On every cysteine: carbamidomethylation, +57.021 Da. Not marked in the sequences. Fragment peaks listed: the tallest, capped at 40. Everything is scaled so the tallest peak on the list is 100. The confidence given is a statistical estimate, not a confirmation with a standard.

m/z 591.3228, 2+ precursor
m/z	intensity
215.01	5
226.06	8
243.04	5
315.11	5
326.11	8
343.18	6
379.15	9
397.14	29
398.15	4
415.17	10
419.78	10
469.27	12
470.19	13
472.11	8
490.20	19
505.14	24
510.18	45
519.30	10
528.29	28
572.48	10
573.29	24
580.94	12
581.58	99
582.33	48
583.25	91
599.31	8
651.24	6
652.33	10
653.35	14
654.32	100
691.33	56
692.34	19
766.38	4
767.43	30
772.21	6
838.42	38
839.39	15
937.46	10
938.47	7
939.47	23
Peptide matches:
1. EITALAPSTM[Oxidation]K[Label:2H(4)] [99%]
Modifications: oxidation on M10 and a SILAC label on K11 | Elemental formula: C50H84[2H]4N12O18S | Calculated monoisotopic mass: 1180.6311 Da | Precursor mass error: -0.1 ppm | Explained intensity: 60% | Backbone bonds with an ion: 5 of 10 | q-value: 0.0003 | Order not fixed by the main ion series: E1-I2, P7-K11
Explained peaks: a2 at 215.01, b2-NH3 at 226.06, b2 at 243.04, b3-H2O at 326.11, b4-H2O at 397.14, b4 at 415.17, y8++ at 419.78, y4-NH3 at 469.27, y9++ at 470.19, b5-H2O at 510.18, b5 at 528.29, precursor-H2O++ at 582.33, y5 at 583.25, b6 at 599.31, y6 at 654.32, b8-NH3 at 766.38, y7 at 767.43, y8 at 838.42, y8 isotope at 839.39, y9 at 939.47

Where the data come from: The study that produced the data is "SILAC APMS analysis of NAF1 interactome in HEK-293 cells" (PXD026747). The sample was sourced from Homo sapiens. Conditions of this sample: strain: Flp-In T-REx 293; material: cells; time: 3 h induction. For digestion, trypsin was used. The spectra were recorded on LTQ Orbitrap Elite. Fragment masses are of low resolution, good to about 0.5 m/z.